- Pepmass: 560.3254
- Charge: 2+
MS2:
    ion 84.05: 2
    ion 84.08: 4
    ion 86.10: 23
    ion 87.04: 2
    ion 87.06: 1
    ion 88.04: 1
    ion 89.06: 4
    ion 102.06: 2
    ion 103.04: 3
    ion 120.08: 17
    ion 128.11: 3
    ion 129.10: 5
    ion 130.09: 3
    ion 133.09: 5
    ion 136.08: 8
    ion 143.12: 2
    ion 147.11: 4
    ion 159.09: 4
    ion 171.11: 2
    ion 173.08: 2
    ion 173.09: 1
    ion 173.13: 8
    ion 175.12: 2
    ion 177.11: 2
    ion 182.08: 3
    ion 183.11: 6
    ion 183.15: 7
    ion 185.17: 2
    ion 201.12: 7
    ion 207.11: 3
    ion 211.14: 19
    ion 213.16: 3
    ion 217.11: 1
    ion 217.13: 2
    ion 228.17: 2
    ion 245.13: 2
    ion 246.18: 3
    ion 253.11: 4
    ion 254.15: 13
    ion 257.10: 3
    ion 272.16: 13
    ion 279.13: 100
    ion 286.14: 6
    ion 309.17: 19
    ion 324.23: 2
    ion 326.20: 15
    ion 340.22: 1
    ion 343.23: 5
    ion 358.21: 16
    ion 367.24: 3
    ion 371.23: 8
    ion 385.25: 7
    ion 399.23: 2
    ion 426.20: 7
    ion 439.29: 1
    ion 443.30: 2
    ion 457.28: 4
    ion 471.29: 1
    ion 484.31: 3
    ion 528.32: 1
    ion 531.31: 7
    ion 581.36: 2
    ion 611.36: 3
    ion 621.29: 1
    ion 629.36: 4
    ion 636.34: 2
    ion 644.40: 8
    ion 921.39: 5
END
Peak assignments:
mz,ion
182.08,y(1) +Y
279.13,y(2) +P
426.20,y(3) +F
636.34,y(5) +PL
201.12,b(2) +VT
272.16,b(3) +A
371.23,b(4) +V
484.31,b(5) +L
581.36,b(6) +P
183.11,b(2)-H2O
254.15,b(3)-H2O
173.13,a(2)
343.23,a(4)
143.12,int AV-CO
171.11,int AV
183.15,int LP-CO
185.17,int VL-CO
211.14,int LP
213.16,int VL
217.13,int FP-CO
245.13,int FP
324.23,int LPL
358.21,int PLF
385.25,int TAVL
471.29,int LPLF
86.10,immonium L/I
120.08,immonium F
136.08,immonium Y
Proposed peptides:
#1 VTAVLPLFPY, very strong
PTMs: none
Elemental formula: C57H86N10O13
Share of listed intensity explained: 66%
Backbone bonds with an ion: 8 of 9
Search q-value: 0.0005
From protein: ribose-phosphate diphosphokinase (SMACR_02469, A0A8S8ZNB0)
Specificity: one end was not made by the enzyme
Order not fixed by the main ion series: V1-T2

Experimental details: Species of origin: Sordaria macrospora. Experimental condition: material: mycelium; medium: Sordaria Westergaard's medium with 50 nM biotin and 40 mg/L arginine; time: 4 days growth; treatment: biotin boost 10 µM, 30 min; extract: biotin affinity purification (Strep-Tactin). The proteins were cleaved with trypsin. MS/MS acquired on Q Exactive HF. Processing: isotope clusters collapsed and converted to charge 1; other peaks left as measured.